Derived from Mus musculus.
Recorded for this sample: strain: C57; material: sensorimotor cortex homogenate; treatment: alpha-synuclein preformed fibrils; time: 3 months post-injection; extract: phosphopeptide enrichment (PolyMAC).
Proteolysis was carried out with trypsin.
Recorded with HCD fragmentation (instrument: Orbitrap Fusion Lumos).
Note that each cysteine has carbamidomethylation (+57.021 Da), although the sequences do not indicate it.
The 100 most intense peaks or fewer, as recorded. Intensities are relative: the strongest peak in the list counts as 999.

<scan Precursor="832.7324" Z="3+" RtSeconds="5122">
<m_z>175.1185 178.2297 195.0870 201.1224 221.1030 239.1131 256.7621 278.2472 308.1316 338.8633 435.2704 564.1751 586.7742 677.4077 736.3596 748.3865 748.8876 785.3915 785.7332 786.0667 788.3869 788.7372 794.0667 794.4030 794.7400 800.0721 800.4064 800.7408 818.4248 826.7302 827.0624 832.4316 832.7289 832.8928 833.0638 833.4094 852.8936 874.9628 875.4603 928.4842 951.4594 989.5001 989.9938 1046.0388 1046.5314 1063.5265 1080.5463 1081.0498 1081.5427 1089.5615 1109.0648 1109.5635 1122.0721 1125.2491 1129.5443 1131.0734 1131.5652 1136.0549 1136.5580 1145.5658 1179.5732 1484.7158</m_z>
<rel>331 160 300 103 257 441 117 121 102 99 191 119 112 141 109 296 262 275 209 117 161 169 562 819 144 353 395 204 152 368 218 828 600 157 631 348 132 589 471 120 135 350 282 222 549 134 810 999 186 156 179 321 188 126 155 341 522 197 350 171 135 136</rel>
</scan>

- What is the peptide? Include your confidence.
  HTS[+79.9663]LNDLSLTRDEQEIEFLR (99%)

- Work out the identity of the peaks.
  175.1185 y(1) | 201.1224 int LS | 221.1030 b(2)-H2O | 239.1131 b(2) | 308.1316 b(3)-H3PO4 | 435.2704 y(3) | 677.4077 y(5) | 800.0721 prec-H3PO4(3+) | 800.4064 prec-H3PO4(3+) M+1 | 800.7408 prec-H3PO4(3+) M+2 | 818.4248 y(13)(2+) | 826.7302 prec-H2O(3+) | 827.0624 prec-H2O(3+) M+1 | 832.7289 prec(3+) | 833.0638 prec(3+) M+1 | 874.9628 y(14)(2+) | 875.4603 y(14)(2+) M+1 | 989.5001 y(16)(2+) | 989.9938 y(16)(2+) M+1 | 1046.0388 y(17)(2+) | 1046.5314 y(8)-NH3 | 1063.5265 y(8) | 1080.5463 y(18)-H3PO4(2+) | 1081.0498 y(18)-H3PO4(2+) M+1 | 1081.5427 y(18)-H3PO4(2+) M+2 | 1129.5443 y(18)(2+) | 1131.0734 y(19)-H3PO4(2+) | 1131.5652 y(19)-H3PO4(2+) M+1

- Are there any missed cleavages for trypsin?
  1 found, after R11.

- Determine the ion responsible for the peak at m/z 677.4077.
  Identity of m/z 677.4077: y(5) - the last 5 residues (IEFLR), charge 1+.

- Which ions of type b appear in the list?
  b2.

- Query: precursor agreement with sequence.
  Calculated m/z 832.7304 implies an error of +2.4 ppm.